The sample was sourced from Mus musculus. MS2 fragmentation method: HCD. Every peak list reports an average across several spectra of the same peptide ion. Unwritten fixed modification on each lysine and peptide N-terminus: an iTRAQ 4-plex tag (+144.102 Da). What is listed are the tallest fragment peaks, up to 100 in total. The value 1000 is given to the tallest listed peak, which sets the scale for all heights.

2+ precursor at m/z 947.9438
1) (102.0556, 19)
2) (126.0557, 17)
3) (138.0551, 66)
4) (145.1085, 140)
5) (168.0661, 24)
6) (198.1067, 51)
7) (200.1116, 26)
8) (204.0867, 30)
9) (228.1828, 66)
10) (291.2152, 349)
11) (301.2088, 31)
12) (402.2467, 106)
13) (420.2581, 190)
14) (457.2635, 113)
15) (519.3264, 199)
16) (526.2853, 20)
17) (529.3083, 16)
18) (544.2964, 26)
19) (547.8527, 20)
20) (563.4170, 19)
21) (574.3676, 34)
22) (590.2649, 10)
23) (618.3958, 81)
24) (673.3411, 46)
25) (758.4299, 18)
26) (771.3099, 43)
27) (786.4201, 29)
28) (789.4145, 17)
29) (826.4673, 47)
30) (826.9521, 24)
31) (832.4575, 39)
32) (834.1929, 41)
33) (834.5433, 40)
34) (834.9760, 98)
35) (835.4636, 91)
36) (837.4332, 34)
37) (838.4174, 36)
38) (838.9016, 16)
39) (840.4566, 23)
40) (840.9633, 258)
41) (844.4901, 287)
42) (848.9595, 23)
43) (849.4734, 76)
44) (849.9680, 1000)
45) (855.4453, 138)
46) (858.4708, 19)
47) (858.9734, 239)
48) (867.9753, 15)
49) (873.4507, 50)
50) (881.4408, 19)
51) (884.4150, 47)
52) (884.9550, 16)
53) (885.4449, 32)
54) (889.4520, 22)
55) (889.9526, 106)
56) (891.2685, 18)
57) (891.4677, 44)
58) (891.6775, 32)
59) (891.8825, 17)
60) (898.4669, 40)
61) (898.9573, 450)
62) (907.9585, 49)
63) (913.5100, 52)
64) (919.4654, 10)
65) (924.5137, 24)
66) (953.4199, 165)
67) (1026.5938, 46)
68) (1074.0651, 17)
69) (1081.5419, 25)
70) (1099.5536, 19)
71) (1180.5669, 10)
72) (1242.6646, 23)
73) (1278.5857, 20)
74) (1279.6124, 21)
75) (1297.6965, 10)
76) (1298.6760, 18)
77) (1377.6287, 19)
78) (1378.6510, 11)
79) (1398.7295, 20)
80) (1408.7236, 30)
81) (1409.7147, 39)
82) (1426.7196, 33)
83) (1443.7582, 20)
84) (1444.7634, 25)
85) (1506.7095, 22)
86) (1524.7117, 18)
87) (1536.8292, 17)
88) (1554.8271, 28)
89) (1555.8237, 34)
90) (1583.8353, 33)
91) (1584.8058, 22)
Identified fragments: 291.2152 -> y1 +K, 420.2581 -> y2 +E, 519.3264 -> y3 +V, 618.3958 -> y4 +V, 844.4901 -> y6 +PE, 301.2088 -> b1 +R, 771.3099 -> b5, 402.2467 -> y2-H2O, 913.5100 -> y7-H3PO4, 1026.5938 -> y8-H3PO4, 1242.6646 -> y10-H3PO4, 457.2635 -> b3-H3PO4, 544.2964 -> b4-H3PO4, 673.3411 -> b5-H3PO4, 786.4201 -> b6-H3PO4, 953.4199 -> b7-H3PO4, 590.2649 -> b9-H3PO4(2+), 1278.5857 -> b10-H3PO4, 1506.7095 -> b12-H3PO4, 898.9573 -> prec-H3PO4(2+), 102.0556 -> immonium E, 145.1085 -> tag ion
Proposed peptides:
  RSS(ph)SELS(ph)PEVVEK | uncertain, 55%
  RS(ph)SSELS(ph)PEVVEK | uncertain, 40%
From protein: Serine/arginine repetitive matrix protein 2 (Srrm2, Q8BTI8) | Protein's organism: Mus musculus